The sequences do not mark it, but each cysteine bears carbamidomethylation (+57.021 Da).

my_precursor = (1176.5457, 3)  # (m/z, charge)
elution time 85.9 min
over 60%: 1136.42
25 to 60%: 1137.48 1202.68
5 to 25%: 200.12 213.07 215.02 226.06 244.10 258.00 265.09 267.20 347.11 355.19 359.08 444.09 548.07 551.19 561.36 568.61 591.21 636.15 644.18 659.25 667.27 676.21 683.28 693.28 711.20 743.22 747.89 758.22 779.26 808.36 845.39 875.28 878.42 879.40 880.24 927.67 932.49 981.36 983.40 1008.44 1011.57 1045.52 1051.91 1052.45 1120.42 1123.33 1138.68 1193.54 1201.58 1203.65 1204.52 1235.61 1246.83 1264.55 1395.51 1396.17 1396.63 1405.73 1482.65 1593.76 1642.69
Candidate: ELPDPQESIQRAAASFFSASCVPCADQSSFPK
Confidence: 0.90
Other possibilities: -
Mods: only the fixed ones; Mass error: +0.6 ppm; Explained intensity: 33%; Cleavages seen: 9 of 31; Observed mass: 3526.615 Da; Order not fixed by the main ion series: E1-A14, F16-S20, P23-C24, Q27-F30, P31-K32
Fragment ions: a2 215.02, y2-H2O or b2-NH3 226.06, y2 244.10, y6²⁺ 347.11, y6 693.28, y7 808.36, b8-H2O or y24³⁺ 878.42, y8 879.40, y18²⁺ 1011.57, b10-NH3 1120.42, y10 1136.42, y11 1235.61, y12 1395.51, y13 or b27²⁺ 1482.65, b15 1593.76, b30²⁺ 1642.69

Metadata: Proteins were subjected to digestion with trypsin. Fragmentation technique: HCD. Fragment masses are of low resolution, good to about 0.5 m/z.